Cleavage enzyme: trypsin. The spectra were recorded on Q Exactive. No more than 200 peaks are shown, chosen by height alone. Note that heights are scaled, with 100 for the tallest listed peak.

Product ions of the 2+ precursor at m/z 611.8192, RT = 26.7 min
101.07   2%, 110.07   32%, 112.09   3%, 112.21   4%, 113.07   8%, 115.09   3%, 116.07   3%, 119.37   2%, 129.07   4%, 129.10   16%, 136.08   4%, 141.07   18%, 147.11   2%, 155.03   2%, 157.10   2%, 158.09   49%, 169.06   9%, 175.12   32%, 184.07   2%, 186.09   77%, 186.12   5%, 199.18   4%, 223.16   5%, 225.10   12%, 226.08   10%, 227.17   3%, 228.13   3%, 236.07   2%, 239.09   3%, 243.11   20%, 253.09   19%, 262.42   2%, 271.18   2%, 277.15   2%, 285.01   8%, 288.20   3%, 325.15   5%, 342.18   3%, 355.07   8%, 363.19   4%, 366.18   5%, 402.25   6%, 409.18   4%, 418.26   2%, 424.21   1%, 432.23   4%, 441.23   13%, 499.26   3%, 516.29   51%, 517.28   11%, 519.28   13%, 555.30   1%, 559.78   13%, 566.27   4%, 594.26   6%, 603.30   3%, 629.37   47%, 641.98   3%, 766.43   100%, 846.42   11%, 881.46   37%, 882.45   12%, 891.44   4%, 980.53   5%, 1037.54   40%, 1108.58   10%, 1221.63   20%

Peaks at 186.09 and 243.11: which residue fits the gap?
Observed difference: 57.02. Matching residue: glycine (G). Residue mass: 57.02.

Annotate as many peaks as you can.
175.12 [y_1 +R] | 288.20 [y_2 +L] | 402.25 [y_3 +N] | 516.29 [y_4 +N] | 629.37 [y_5 +I] | 766.43 [y_6 +H] | 881.46 [y_7 +D] | 441.23 [y_7++] | 980.53 [y_8 +V] | 1037.54 [y_9 +G] | 519.28 [y_9++] | 1108.58 [y_10 +A] | 186.09 [b_2 +NA] | 243.11 [b_3 +G] | 342.18 [b_4 +V] | 594.26 [b_6 +DH] | 271.18 [y_2-NH3] | 499.26 [y_4-NH3] | 432.23 [y_7-H2O++] | 169.06 [b_2-NH3] | 225.10 [b_3-H2O] | 226.08 [b_3-NH3] | 325.15 [b_4-NH3] | 158.09 [a_2] | 566.27 [a_6] | 603.30 [p-NH3++] | 101.07 [internal-AG-CO] | 129.07 [internal-AG] | 129.10 [internal-GV-CO] | 157.10 [internal-GV] | 228.13 [internal-IN] | 253.09 [internal-DH] | 366.18 [internal-DHI] | 110.07 [immonium H] | 112.09 [immonium R-NH3]

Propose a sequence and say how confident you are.
  NAGVDHINNLR (confident, 99%)